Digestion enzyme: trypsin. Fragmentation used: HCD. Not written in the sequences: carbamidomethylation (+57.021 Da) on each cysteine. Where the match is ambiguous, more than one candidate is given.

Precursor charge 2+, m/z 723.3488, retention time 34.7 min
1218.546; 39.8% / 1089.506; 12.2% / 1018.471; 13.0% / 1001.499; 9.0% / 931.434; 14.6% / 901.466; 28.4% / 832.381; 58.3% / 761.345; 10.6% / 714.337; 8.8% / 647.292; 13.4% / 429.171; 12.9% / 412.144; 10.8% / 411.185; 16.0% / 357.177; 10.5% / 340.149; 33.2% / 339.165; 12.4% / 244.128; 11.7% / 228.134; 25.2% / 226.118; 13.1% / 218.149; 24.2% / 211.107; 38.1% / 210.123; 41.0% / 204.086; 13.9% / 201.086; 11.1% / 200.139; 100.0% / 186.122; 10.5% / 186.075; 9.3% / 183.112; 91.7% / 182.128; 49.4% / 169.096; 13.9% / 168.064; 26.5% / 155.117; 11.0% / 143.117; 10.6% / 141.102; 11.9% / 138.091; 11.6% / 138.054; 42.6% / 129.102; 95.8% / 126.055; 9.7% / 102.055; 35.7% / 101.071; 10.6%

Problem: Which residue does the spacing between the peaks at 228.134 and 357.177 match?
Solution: The spacing comes out at 129.043. That corresponds to glutamate (E), residue mass 129.043.

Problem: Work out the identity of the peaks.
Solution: y(2) +KA (218.149); y(6) (647.292); y(7) +N (761.345); y(8) +A (832.381); y(9) +V (931.434); y(10) +S (1018.471); y(11) +A (1089.506); y(12) +E (1218.546); b(2) +QV (228.134); b(3) +E (357.177); b(2)-H2O (210.123); b(2)-NH3 (211.107); b(3)-H2O (339.165); b(3)-NH3 (340.149); b(4)-NH3 (411.185); a(1) (101.071); a(2) (200.139); prec-H2O^2+ (714.337); EA internal (201.086); DK internal (244.128); ANNE internal (429.171); imm E (102.055)

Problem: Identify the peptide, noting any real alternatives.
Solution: QVEASVANNEADKA (prob. 99%)

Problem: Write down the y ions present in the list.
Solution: y2, y6, y7, y8, y9, y10, y11 and y12.